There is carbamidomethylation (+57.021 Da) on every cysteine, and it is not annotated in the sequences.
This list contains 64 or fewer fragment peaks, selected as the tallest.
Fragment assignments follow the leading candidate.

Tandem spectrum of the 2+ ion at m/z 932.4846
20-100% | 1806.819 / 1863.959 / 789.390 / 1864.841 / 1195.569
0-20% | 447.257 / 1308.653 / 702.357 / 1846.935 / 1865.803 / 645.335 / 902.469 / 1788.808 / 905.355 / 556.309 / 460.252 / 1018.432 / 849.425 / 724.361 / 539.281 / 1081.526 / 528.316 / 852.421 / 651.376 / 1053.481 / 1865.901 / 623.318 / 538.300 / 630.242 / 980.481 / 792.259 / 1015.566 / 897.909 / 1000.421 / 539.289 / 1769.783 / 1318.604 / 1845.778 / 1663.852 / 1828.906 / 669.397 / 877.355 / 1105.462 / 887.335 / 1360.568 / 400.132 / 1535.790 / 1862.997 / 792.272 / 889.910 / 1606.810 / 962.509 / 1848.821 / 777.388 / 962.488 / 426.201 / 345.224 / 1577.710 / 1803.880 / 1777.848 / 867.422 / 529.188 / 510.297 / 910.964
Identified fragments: 345.224: y_3 +GLR, 460.252: y_4 +N(+0.98), 623.318: y_5 +Y, 724.361: y_6 +T, 852.421: y_7 +Q, 980.481: y_8 +Q, 1081.526: y_9 +T, 1195.569: y_10 +N, 1308.653: y_11 +I, 1535.790: y_13 +NI, 1606.810: y_14 +A, 1663.852: y_15 +G, 556.309: b_6, 669.397: b_7 +I, 426.201: b_5-NH3, 538.300: b_6-H2O, 539.281: b_6-NH3, 651.376: b_7-H2O, 528.316: a_6, 1863.959: parent
Proposed peptide: SLGANIINTQQTYN(+0.98)GLR (prob. 0.98)
Modified residues: deamidation on N14
Precursor error: +3.2 ppm
Intensity explained: 31%
Bond coverage: 12 of 16
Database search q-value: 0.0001
Neutral mass: 1862.955 Da

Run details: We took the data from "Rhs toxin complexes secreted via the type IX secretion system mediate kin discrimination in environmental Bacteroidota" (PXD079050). Species sampled: Chryseobacterium nematophagum. Conditions of this sample: material: culture supernatant (secreted proteins); genotype: wild type; time: overnight culture; extract: TCA precipitation. The protease here was trypsin. Instrument: timsTOF HT.